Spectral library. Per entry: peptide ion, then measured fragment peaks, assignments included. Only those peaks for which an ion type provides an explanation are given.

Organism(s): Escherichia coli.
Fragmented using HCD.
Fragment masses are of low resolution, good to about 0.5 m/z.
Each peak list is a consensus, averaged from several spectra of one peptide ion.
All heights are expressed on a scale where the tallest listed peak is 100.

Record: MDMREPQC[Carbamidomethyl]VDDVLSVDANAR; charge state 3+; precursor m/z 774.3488
246.14	35	y2
431.25	43	y4
516.27	23	b4-H2O
524.84	28	b8²⁺
528.29	23	y5-H2O
546.37	26	y5
645.38	41	y6
689.46	45	b11²⁺
732.43	100	y7
733.45	38	y7 iso1
845.47	68	y8
846.41	38	y8 iso1
888.53	32	b15²⁺
1174.56	33	y11
1175.40	20	y11 iso1
1255.64	21	y12-H2O
1377.62	28	b11
1378.51	21	b11 iso1
Est. probability: 99%